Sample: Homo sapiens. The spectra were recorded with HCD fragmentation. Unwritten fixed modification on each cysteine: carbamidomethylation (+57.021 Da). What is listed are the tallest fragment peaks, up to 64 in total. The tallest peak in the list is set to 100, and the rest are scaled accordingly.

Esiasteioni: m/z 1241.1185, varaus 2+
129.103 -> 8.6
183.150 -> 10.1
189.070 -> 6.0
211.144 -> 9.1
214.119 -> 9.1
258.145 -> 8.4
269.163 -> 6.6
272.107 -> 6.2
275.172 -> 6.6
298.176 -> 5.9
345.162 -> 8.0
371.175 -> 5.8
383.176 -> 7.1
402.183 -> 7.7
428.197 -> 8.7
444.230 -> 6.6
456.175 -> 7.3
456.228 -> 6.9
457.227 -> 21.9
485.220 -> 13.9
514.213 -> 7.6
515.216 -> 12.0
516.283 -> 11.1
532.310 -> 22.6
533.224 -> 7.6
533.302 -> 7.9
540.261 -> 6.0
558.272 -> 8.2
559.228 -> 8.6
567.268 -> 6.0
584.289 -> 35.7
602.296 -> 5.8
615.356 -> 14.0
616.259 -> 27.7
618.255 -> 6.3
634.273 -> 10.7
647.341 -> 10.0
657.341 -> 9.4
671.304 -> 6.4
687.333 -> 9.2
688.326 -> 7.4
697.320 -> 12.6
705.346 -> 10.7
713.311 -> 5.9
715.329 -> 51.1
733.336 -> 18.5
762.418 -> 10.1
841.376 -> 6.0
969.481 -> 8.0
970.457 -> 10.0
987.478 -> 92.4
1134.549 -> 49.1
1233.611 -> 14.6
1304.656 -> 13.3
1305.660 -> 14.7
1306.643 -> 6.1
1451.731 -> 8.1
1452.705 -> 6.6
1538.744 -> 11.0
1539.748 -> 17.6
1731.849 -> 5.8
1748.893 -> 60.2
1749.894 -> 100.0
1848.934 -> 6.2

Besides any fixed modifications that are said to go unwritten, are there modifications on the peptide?
Yes, namely carbamylation on the N-terminus.

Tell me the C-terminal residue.
Residue: lysine (K).

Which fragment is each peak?
m/z 275.172: y2 +QK
m/z 532.310: y5 +GSL
m/z 647.341: y6 +D
m/z 987.478: y9 +PNE
m/z 1134.549: y10 +F
m/z 1233.611: y11 +V
m/z 1304.656: y12 +A
m/z 1451.731: y13 +F
m/z 1538.744: y14 +S
m/z 1748.893: y16 +PI
m/z 214.119: b2 +(carb)-IG
m/z 345.162: b3 +M
m/z 402.183: b4 +G
m/z 533.224: b5 +M
m/z 634.273: b6 +T
m/z 733.336: b7 +V
m/z 258.145: y2-NH3
m/z 969.481: y9-H2O
m/z 970.457: y9-NH3
m/z 1731.849: y16-NH3
m/z 515.216: b5-H2O
m/z 616.259: b6-H2O
m/z 715.329: b7-H2O
m/z 129.103: a1
m/z 705.346: a7
m/z 183.150: internal-PI-CO
m/z 189.070: internal-GM
m/z 211.144: internal-PI
m/z 298.176: internal-TVP
m/z 456.175: internal-PNED
m/z 516.283: internal-PISFA
m/z 615.356: internal-PISFAV
m/z 1305.660: y12 13C
m/z 1539.748: y14 13C
m/z 1749.894: y16 13C

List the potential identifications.
(carb)-IGMGMTVPISFAVFPNEDGSLQK
Match confidence: very strong

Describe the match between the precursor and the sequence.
+5.8 ppm, based on a calculated m/z of 1241.1113.

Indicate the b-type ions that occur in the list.
b2, b3, b4, b5, b6 and b7.

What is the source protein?
Heme-binding protein 1 (HEBP1, Q9NRV9), residues 74 to 96.